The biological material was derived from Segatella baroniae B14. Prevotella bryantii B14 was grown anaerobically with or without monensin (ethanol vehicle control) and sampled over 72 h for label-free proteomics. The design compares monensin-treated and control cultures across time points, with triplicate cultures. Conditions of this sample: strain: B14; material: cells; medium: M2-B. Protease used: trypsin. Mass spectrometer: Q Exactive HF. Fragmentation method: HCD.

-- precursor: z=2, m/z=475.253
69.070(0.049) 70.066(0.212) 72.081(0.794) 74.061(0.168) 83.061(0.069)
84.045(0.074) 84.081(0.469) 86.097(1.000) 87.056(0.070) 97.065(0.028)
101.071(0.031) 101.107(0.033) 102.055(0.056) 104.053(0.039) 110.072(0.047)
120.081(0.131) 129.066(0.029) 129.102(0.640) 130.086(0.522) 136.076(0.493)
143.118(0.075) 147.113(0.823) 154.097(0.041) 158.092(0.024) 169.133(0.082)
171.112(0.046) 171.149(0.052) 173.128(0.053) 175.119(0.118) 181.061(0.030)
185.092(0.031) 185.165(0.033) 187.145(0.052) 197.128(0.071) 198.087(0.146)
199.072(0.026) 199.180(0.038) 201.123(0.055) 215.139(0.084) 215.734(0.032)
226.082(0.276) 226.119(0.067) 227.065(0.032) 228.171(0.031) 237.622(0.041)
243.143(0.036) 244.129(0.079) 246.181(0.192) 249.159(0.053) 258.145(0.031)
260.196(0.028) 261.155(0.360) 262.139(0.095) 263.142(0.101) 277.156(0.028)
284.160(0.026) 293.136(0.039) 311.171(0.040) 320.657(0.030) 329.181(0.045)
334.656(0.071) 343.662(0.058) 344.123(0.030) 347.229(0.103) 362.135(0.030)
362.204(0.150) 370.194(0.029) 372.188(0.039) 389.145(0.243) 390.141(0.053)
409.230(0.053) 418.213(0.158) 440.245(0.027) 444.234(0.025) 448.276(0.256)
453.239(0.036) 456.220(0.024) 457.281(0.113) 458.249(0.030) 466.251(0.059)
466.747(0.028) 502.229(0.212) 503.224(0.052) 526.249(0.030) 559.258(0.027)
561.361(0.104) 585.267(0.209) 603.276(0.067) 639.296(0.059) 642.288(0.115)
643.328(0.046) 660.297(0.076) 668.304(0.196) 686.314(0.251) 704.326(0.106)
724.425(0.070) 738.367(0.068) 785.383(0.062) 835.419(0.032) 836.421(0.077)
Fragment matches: y1 +K 147.113, y2 +V 246.181, b2 +SL 201.123, b6 704.326, y1-H2O 129.102, y1-NH3 130.086, y2-H2O 228.171, b3-CH4SO 284.160, b6-H2O 686.314, b7-H2O 785.383, a2 173.128, precursor-H2O²⁺ 466.251, precursor-NH3²⁺ 466.747, immonium V 72.081, immonium Q-NH3 84.045, immonium K-NH3 84.081, immonium L/I 86.097, immonium Q 101.071, immonium K 101.107, immonium M 104.053
Suggested sequence: SLM[+15.9949]LDQVK
Confidence: moderate, 75%
Next best: another sequence or form - very weak, 25%
Observed mass: 948.491 Da